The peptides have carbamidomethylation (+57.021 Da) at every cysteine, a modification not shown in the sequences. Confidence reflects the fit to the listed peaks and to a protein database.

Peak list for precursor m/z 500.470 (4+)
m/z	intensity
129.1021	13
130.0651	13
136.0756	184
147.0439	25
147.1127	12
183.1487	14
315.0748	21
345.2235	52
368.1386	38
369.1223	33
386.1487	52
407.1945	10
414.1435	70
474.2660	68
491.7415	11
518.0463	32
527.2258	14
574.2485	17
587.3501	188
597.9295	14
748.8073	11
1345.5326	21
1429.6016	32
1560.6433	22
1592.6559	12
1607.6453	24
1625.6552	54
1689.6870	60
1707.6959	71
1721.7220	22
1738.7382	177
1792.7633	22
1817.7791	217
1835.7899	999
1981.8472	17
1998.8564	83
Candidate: YPIEHGIITNWDDMEK, carrying a calcium ion in place of two protons (+37.947 Da) at an undetermined site (prob. 40%)
Measured neutral mass: 1997.851 Da
Peak identities: 1835.7899 -> y15, 1817.7791 -> y15-H2O, 136.0756 -> imm Y, 1738.7382 -> y14, 1998.8564 -> prec, 1625.6552 -> y13, 1607.6453 -> y13-H2O, 1721.7220 -> y14-NH3, 129.1021 -> y1-H2O, 1592.6559 -> b13, 147.1127 -> y1, 748.8073 -> y12^2+, 407.1945 -> y3

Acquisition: The sample originates from Mus musculus. Recorded for this sample: material: CD4+ effector T cells; extract: Strep-Tactin affinity purification of PD-1 complexes. Digest: trypsin. Recorded on Orbitrap Fusion Lumos. Fragment peaks have been charge-reduced to 1+ wherever their charge could be determined.